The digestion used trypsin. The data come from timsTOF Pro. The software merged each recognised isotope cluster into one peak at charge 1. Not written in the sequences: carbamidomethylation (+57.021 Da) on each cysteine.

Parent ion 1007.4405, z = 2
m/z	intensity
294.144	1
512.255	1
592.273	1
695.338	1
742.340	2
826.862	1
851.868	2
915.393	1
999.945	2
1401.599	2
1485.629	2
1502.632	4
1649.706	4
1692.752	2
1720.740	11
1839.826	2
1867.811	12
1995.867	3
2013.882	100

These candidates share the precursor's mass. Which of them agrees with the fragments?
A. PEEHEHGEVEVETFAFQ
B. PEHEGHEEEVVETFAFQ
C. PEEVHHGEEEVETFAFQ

Answer: C

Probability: 99%
Ion assignments: 294.14 y2; 512.26 y4; 592.27 b5; 742.34 y6; 851.87 b15-H2O++; 915.39 b8; 1401.60 b12; 1502.63 b13; 1649.71 b14; 1692.75 a15; 1720.74 b15; 1839.83 a16; 1867.81 b16; 2013.88 prec